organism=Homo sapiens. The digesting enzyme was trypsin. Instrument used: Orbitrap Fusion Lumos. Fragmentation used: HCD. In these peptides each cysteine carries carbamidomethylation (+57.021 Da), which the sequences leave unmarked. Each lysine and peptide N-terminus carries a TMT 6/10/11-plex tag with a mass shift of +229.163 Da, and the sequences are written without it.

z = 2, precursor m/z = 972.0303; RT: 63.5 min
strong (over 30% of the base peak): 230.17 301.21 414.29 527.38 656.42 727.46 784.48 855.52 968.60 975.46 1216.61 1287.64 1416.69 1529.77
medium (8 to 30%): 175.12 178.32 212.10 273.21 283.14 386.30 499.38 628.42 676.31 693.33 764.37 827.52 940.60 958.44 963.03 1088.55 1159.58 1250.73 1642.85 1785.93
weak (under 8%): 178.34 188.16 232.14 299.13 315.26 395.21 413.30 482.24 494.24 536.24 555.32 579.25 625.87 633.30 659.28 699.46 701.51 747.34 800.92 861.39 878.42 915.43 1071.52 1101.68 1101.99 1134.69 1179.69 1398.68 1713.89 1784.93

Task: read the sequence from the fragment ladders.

The precursor m/z of 972.0303 at charge 2+ translates to a neutral mass of 1942.046 Da.

Reading from the C-terminal end, the y series starts at water plus a proton (19.018):
y1 175.12: +156.10 = R
y2 232.14: +57.02 = G
y3 395.21: +163.07 = Y
y4 482.24: +87.03 = S
y6 693.33: +211.09 = a gap that may be N + P (this step gives no order)
y7 764.37: +71.04 = A
y8 878.42: +114.05 = N
y9 975.46: +97.04 = P
y10 1088.55: +113.09 = L/I
y11 1159.58: +71.03 = A
y12 1216.61: +57.03 = G
y13 1287.64: +71.03 = A
y14 1416.69: +129.05 = E
y15 1529.77: +113.08 = L/I
y16 1642.85: +113.08 = L/I
MH+ exceeds the last y ion by 300.20, corresponding to A with the terminal +229.16

b series, N-terminal residue first, counted from a proton (1.007):
b1 301.21: +300.20 = A with the terminal +229.16
b2 414.29: +113.08 = L/I
b3 527.38: +113.09 = L/I
b4 656.42: +129.04 = E
b5 727.46: +71.04 = A
b6 784.48: +57.02 = G
b7 855.52: +71.04 = A
b8 968.60: +113.08 = L/I
b10 1179.69: +211.09 = a gap that may be N + P (this step gives no order)
b11 1250.73: +71.04 = A

Combined: ALLEAGALPNA<gap 211.09>SYGR. These steps give only the mass of each gap. L = Leu or Ile.

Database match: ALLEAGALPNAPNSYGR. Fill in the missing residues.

The gap of 211.09 is PN, calculated 211.096.
Whole peptide: calculated 1942.048 Da, measured 1942.046.

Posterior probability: 0.99
Ions assigned:
y1 175.12
internal PN 212.10
intact tag 230.17
y2 232.14
a1 273.21
internal PNA 283.14
internal PNS 299.13
b1 301.21
a2 386.30
y3 395.21
b2 414.29
y4 482.24
internal PNAPN 494.24
a3 499.38
b3 527.38
y5-17 579.25
a4 628.42
b4 656.42
y6-17 676.31
y6 693.33
a5 699.46
b5 727.46
y7-17 747.34
y7 764.37
b6 784.48
a7 827.52
b7 855.52
y8-17 861.39
y8 878.42
a8 940.60
y9-17 958.44
precursor-18^2 963.03
b8 968.60
y9 975.46
y10-17 1071.52
y10 1088.55
y11 1159.58
b10 1179.69
y12 1216.61
b11 1250.73
y13 1287.64
y14-18 1398.68
y14 1416.69
y15 1529.77
y16 1642.85